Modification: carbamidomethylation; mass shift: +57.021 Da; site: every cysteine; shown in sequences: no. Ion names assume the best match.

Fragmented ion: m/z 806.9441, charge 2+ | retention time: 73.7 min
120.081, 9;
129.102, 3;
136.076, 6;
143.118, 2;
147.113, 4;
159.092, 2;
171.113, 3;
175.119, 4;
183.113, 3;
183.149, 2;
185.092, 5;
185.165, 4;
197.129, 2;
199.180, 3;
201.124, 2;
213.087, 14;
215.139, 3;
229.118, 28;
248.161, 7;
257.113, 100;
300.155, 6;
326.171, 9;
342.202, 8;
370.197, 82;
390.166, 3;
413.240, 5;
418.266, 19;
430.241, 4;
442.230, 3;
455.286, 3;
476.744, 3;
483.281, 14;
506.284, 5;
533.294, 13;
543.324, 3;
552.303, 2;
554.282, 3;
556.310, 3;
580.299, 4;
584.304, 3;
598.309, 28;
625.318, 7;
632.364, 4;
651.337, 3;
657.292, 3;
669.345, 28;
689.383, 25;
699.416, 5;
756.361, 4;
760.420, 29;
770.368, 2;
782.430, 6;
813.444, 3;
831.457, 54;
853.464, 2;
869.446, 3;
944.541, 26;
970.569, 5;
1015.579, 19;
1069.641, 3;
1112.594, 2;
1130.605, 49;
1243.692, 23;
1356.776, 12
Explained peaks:
- 147.113: y1
- 248.161: y2
- 418.266: y4
- 533.294: y5
- 632.364: y6
- 689.383: y7
- 760.420: y8
- 831.457: y9
- 944.541: y10
- 1015.579: y11
- 1130.605: y12
- 1243.692: y13
- 1356.776: y14
- 257.113: b2
- 370.197: b3
- 483.281: b4
- 598.309: b5
- 669.345: b6
- 782.430: b7
- 853.464: b8
- 129.102: y1-H2O
- 813.444: y9-H2O
- 1112.594: y12-H2O
- 580.299: b5-H2O
- 651.337: b6-H2O
- 229.118: a2
- 342.202: a3
- 455.286: a4
- 143.118: int. GL-CO
- 171.113: int. GL
- 197.129: int. LT-H2O
- 215.139: int. LT
- 300.155: int. IDA
- 413.240: int. LIDA
Best match: (+26)-TELIDAIAAGVDGLTK
Assignment confidence: 0.85
Matched intensity: 83%; Cleavages seen: 13 of 15; From protein: DNA-binding protein HU family (hupB2, Q0K5I0); Position in protein: 4-19; Observed mass: 1611.874 Da; Order not shown by the fragments: T1-E2, G13-L14

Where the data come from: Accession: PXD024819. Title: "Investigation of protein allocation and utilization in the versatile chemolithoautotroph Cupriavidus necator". Sample species: Cupriavidus necator H16. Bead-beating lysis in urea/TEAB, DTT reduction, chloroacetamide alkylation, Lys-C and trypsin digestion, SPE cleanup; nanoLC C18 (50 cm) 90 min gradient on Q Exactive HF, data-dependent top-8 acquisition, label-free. Experimental condition: strain: H16 (DSM 428); genome: GCA_000009285.2; material: whole cells; setting: chemostat steady state; medium: minimal medium, ammonium limitation (fructose carbon source); dilution rate: 0.25 per hour. Proteins were cut into peptides with trypsin. Instrument and fragmentation method: Q Exactive HF, HCD.